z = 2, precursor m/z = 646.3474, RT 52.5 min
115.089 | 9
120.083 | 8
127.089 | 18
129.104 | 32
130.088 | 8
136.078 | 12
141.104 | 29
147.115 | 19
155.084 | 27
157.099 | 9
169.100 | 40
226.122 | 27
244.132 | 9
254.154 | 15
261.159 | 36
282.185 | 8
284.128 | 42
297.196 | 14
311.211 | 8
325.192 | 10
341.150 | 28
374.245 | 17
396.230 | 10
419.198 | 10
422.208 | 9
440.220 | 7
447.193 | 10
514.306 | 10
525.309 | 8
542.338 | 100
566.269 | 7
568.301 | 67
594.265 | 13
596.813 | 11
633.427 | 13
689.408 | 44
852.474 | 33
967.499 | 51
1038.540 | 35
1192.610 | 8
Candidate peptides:
* VGPADYFPALNK, 99%
Molecular formula: C61H90N14O17 | Theoretical neutral mass: 1290.6608 Da | Mass error: +15.0 ppm | Share of listed intensity explained: 93% | Backbone bonds with an ion: 10 of 11 | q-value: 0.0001 | Observed mass: 1290.680 Da | Order not shown by the fragments: P8-A9
Fragment annotation:
- y(1), 147.115
- y(2), 261.159
- y(3), 374.245
- y(5), 542.338
- y(6), 689.408
- y(7), 852.474
- y(8), 967.499
- y(9), 1038.540
- y(10)++, 568.301
- y(11), 1192.610
- y(11)++, 596.813
- b(2), 157.099
- b(3), 254.154
- b(4), 325.192
- b(5), 440.220
- y(1)-NH3, 130.088
- y(2)-NH3, 244.132
- y(5)-NH3, 525.309
- b(5)-H2O, 422.208
- a(2), 129.104
- a(4), 297.196
- internal GP-CO, 127.089
- internal PA-CO, 141.104
- internal GP, 155.084
- internal PA, 169.100
- internal GPA, 226.122
- internal PAL, 282.185
- internal PAD, 284.128
- internal GPAD, 341.150
- internal PALN, 396.230
- internal PADY, 447.193
- internal PADYF, 594.265
- immonium F, 120.083
- immonium Y, 136.078

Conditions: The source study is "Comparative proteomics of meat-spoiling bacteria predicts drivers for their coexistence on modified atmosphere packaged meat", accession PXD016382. Sample conditions: material: bacterial cells; medium: meat simulation medium; time: exponential growth phase. Proteins were subjected to digestion with trypsin. The instrument in this experiment was Q Exactive HF-X; ions were fragmented by HCD.